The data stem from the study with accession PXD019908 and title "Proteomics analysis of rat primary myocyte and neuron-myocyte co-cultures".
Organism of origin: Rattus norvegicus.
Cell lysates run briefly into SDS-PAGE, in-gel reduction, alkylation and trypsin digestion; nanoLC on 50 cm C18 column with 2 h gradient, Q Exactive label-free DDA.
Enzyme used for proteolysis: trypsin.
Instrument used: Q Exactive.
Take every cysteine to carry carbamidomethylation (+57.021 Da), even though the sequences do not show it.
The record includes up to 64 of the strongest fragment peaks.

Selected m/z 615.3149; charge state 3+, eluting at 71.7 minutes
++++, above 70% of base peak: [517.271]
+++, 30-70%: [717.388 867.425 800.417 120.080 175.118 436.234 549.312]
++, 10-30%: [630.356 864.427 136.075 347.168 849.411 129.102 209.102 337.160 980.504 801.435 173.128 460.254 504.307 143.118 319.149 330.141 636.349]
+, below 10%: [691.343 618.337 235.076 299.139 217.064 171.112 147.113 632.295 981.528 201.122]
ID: HAQVISSSGIM(ox)SLGIGDR, 99%
Modifications: oxidation on M11
Formula: C76H130N24O27S
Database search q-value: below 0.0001
Measured neutral mass: 1842.923 Da
Fragment matches: 175.12 [y1], 347.17 [y3], 460.25 [y4], 517.27 [y5], 630.36 [y6], 717.39 [y7], 864.43 [y8], 209.10 [b2], 337.16 [b3], 436.23 [b4], 549.31 [b5], 636.35 [b6], 867.43 [b9], 980.50 [b10], 330.14 [y3-NH3], 319.15 [b3-H2O], 618.34 [b6-H2O], 849.41 [b9-H2O], 143.12 [int(GI-CO)], 171.11 [int(GI)], 173.13 [int(IS-CO)], 201.12 [int(IS)], 217.06 [int(M(ox)S-H2O)], 235.08 [int(M(ox)S)]